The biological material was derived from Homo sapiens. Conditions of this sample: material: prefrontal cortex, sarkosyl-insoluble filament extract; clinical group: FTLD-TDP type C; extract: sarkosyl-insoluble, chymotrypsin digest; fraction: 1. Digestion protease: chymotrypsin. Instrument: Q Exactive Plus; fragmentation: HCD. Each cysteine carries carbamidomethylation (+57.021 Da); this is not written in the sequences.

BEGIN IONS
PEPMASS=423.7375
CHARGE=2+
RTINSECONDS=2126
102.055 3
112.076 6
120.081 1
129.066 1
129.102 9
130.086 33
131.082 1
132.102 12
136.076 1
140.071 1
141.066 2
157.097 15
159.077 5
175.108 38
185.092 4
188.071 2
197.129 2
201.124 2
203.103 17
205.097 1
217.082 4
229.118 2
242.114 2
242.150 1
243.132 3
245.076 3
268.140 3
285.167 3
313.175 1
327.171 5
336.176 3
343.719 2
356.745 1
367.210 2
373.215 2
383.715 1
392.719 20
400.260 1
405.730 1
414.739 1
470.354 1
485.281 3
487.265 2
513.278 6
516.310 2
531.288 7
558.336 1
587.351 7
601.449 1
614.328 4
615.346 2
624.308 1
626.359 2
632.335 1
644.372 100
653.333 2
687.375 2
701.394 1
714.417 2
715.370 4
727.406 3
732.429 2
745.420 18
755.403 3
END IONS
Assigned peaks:
- y1, 132.102
- y4, 516.310
- y5, 587.351
- y6, 644.372
- y7, 745.420
- y7^2, 373.215
- b2, 203.103
- b5, 487.265
- b7, 715.370
- y2-18, 243.132
- y6-18, 626.359
- y7-18, 727.406
- b2-18, 185.092
- b3-18, 242.114
- a2, 175.108
- a7, 687.375
- int(GA), 129.066
- int(TG-28), 131.082
- int(TG-18), 141.066
- int(TG), 159.077
- int(VE-28), 201.124
- int(VE), 229.118
- int(GAR), 285.167
- immonium E, 102.055
ID: TTGARVEL (firm)
PTMs: none
Molecular formula: C35H63N11O13
Monoisotopic mass: 845.4607 Da
Precursor error: -0.3 ppm
Matched intensity: 60%
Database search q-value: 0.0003
Protein match: 2',3'-cyclic-nucleotide 3'-phosphodiesterase (CNP, P09543)
Observed mass: 845.460 Da
Specificity: one end was not made by the enzyme
Residues whose order the peaks leave open: V6-E7